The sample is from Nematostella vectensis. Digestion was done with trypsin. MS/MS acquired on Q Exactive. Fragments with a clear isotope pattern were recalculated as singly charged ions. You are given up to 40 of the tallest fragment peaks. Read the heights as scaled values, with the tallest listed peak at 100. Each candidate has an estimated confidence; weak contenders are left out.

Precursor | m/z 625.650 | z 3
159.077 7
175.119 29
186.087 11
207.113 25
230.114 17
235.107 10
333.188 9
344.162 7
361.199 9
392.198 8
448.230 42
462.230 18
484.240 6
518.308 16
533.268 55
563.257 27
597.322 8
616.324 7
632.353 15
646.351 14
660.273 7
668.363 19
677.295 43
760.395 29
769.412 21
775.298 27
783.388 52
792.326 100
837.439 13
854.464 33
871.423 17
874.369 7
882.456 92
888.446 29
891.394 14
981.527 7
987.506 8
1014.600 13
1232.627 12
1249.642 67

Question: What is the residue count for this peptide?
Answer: Its length is 19 residues.

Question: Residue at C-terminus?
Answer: Arginine, R.

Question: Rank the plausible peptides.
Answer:
  GTANPATAGFVQNLAESAR, 99%

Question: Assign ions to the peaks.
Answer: 159.08 [b2], 175.12 [y1], 230.11 [b3], 333.19 [y3], 462.23 [y4], 533.27 [y5], 646.35 [y6], 760.40 [y7], 871.42 [y8-NH3], 888.45 [y8]

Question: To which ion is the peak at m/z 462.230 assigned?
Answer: What appears at m/z 462.230 is y4, namely the last 4 residues (ESAR), charge 1+.